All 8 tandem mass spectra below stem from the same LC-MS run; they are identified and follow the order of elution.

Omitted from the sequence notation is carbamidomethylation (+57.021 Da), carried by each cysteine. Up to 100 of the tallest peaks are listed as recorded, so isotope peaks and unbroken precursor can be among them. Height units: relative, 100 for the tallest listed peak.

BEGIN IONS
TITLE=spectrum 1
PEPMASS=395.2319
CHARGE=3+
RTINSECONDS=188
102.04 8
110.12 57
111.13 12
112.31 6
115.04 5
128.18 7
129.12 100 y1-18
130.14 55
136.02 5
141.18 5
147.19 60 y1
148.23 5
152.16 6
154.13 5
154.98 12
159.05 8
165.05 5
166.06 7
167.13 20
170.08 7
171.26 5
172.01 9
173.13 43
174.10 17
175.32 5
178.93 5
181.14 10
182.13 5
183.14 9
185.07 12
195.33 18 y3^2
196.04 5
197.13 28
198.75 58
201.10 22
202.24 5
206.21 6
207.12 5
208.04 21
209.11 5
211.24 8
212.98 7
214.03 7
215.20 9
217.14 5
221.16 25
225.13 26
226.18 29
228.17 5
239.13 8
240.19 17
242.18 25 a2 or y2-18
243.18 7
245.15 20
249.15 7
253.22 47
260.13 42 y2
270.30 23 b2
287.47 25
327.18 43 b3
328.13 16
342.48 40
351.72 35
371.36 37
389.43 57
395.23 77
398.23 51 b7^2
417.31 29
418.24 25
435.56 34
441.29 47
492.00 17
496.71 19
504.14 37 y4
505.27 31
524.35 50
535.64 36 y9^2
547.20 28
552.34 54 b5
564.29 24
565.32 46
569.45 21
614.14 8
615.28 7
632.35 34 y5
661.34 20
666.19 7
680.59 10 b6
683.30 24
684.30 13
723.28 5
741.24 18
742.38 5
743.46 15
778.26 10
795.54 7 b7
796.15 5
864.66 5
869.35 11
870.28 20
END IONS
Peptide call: LRGPQKDELK
Est. probability: 0.99
Monoisotopic mass: 1182.6721 Da
Precursor mass error: +1.5 ppm
Bond coverage: 8 of 9

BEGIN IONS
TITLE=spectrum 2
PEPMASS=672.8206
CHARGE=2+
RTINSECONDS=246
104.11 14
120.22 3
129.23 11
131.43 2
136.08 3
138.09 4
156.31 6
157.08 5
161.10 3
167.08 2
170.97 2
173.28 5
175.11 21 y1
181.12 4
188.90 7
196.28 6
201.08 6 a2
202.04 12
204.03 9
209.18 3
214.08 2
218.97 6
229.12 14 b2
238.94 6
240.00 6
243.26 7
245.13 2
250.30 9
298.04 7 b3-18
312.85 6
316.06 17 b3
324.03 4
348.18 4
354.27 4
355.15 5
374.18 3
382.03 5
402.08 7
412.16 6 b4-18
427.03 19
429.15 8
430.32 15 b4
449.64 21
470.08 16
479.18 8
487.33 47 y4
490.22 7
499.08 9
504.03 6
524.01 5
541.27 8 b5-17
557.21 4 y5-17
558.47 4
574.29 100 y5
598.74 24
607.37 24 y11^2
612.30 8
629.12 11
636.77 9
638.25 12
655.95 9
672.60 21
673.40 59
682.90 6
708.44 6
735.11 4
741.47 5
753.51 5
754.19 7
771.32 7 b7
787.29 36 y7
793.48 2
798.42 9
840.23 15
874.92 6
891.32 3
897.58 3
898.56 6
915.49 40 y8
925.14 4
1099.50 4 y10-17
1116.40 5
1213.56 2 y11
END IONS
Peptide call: MPSNQNVSPSQR
Est. probability: 0.99
Monoisotopic mass: 1343.6252 Da
Precursor mass error: +1.1 ppm
Bond coverage: 8 of 11

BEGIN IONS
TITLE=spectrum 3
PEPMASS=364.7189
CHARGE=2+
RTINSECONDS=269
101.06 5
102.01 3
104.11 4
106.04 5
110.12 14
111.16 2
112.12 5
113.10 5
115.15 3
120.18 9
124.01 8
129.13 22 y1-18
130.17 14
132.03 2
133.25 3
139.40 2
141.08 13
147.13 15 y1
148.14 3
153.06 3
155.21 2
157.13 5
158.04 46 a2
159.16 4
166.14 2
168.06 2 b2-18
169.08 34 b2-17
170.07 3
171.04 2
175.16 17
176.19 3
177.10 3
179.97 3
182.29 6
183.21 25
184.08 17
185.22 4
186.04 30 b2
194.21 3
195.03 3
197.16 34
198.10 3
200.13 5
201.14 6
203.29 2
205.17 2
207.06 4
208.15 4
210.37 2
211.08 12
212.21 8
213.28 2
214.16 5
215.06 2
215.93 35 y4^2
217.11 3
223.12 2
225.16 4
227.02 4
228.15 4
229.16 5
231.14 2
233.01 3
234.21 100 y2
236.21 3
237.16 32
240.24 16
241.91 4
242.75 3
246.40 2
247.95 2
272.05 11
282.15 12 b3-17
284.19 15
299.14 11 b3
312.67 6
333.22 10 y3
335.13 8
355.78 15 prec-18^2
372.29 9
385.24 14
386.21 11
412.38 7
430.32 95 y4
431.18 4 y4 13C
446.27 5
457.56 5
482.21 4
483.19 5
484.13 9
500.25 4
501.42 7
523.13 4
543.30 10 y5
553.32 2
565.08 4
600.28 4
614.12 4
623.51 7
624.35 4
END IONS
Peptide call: NAIPVSK
Est. probability: 0.99
Monoisotopic mass: 727.4228 Da
Precursor mass error: +0.6 ppm
Bond coverage: 5 of 6

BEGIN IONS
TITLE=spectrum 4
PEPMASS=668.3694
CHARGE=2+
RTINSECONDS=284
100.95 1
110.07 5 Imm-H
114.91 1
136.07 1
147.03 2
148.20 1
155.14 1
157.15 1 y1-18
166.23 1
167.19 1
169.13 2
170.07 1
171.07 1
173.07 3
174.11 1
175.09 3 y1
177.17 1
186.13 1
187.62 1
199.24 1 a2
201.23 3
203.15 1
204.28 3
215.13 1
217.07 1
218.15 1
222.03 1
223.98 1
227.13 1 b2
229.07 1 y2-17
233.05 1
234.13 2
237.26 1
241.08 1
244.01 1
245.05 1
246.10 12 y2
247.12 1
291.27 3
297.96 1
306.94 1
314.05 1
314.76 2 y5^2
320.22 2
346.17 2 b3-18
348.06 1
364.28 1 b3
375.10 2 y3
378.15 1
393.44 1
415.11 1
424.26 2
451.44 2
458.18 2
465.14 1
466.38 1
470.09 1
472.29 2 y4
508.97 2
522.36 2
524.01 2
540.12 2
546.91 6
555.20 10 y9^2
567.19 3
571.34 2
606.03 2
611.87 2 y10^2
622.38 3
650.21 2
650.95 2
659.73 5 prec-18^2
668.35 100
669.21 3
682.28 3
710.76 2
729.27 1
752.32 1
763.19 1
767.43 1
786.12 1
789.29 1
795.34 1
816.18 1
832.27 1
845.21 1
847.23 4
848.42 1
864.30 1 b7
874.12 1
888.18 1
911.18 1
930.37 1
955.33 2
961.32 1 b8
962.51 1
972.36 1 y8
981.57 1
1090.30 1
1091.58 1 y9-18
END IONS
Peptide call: ILHCLARPEAR
Est. probability: 0.99
Monoisotopic mass: 1334.7241 Da
Precursor mass error: +0.1 ppm
Bond coverage: 8 of 10

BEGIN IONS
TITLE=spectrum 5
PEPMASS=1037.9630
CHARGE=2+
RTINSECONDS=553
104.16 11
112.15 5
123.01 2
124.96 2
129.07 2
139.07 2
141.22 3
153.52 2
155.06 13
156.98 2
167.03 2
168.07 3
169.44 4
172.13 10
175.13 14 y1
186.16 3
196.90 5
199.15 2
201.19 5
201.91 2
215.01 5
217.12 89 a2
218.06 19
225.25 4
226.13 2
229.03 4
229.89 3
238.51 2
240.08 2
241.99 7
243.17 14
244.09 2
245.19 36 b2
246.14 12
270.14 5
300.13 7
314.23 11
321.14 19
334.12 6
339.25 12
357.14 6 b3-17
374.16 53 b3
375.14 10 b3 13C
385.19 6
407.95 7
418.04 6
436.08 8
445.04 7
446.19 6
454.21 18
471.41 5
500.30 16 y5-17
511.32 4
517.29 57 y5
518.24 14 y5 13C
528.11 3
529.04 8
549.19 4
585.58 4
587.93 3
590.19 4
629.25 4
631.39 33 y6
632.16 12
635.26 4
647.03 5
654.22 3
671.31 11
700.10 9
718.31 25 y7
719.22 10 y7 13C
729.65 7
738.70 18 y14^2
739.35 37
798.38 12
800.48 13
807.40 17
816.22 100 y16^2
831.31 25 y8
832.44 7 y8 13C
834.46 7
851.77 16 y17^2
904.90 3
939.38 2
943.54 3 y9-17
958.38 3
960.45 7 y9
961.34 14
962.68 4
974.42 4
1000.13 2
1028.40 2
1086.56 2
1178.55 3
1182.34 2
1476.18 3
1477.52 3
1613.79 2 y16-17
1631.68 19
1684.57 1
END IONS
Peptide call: MLEAPGPSDGCELSNPSASR
Est. probability: 0.99
Monoisotopic mass: 2073.9096 Da
Precursor mass error: +0.9 ppm
Bond coverage: 10 of 19

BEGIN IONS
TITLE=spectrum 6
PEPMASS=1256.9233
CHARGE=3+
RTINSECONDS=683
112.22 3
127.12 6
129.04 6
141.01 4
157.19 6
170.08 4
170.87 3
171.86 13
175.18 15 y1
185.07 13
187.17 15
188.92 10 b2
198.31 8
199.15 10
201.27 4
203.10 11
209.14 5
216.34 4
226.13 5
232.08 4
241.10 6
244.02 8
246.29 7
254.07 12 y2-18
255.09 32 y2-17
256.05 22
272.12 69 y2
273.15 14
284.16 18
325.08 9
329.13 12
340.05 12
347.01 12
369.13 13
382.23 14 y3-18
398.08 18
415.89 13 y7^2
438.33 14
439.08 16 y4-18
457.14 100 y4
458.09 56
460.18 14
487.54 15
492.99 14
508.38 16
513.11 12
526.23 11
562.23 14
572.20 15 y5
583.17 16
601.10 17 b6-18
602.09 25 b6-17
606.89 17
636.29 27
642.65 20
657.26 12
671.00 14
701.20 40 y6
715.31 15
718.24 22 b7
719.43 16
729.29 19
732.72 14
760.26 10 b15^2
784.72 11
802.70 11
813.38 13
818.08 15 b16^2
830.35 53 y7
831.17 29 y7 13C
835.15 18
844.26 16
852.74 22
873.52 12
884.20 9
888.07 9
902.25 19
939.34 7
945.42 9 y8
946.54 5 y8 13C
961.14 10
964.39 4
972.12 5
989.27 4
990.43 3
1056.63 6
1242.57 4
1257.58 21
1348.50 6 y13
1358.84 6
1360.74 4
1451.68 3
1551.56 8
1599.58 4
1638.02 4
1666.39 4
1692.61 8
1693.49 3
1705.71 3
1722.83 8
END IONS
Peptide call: TSTNSQVDKLTLSGSDSVILGDTTTSGASDEEDGQPR
Est. probability: 0.90
Monoisotopic mass: 3767.7457 Da
Precursor mass error: +0.6 ppm
Bond coverage: 12 of 36

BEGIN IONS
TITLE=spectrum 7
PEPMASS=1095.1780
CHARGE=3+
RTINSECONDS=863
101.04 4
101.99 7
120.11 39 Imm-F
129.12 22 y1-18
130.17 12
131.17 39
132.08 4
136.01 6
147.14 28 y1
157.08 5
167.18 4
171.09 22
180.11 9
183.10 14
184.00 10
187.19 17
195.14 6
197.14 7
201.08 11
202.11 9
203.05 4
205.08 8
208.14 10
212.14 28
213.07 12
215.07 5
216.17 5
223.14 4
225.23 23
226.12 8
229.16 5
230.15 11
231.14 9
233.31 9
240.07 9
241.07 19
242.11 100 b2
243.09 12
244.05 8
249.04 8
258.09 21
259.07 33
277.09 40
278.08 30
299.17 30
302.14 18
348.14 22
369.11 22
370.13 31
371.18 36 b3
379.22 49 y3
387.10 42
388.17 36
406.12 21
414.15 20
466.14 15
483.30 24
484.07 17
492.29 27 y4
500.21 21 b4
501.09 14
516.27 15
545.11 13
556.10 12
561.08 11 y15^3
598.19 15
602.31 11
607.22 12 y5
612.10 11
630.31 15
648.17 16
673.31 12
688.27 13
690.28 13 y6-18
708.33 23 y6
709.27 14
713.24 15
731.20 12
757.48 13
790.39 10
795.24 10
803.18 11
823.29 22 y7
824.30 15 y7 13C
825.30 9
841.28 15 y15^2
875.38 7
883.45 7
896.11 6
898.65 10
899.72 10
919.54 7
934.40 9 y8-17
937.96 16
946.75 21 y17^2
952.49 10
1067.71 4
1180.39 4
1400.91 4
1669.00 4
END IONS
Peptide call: LQEEFEATLGASDPNSLADDIDKDTDITMK picked at isotope +1
Est. probability: 0.90
Monoisotopic mass: 3281.5133 Da
Bond coverage: 11 of 29

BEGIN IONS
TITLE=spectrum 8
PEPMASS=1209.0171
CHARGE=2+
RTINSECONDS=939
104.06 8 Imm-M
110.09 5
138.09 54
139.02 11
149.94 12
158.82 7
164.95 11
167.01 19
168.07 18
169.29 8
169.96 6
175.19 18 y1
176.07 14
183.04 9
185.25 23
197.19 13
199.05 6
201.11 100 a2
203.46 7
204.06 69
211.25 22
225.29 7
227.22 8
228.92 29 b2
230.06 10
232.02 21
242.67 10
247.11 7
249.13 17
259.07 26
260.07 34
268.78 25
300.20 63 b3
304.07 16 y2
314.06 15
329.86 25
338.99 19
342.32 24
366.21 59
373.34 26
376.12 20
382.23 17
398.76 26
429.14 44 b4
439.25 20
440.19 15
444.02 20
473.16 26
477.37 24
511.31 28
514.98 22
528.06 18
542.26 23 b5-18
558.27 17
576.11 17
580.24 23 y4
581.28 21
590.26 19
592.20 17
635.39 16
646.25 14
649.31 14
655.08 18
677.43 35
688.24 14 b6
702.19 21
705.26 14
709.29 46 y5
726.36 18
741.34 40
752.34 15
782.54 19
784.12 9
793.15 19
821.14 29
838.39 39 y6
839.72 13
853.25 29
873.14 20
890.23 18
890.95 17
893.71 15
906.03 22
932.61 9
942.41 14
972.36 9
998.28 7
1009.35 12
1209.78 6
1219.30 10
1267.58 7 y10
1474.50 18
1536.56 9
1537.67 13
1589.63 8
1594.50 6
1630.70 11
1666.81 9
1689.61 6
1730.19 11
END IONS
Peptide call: DLAEMQEWM[Oxidation]TQAEEEYLER
Est. probability: 0.95
Monoisotopic mass: 2416.0199 Da
Precursor mass error: -0.1 ppm
Bond coverage: 10 of 18

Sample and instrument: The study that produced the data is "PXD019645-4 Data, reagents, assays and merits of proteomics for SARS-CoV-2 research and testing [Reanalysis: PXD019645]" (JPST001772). Cell lysates digested, fractionated, analysed by LC-MS/MS on an Orbitrap Fusion Lumos. Digested with trypsin. The measurements were made on Orbitrap Fusion Lumos. Fragments were measured at unit resolution, so match them within 0.5 m/z.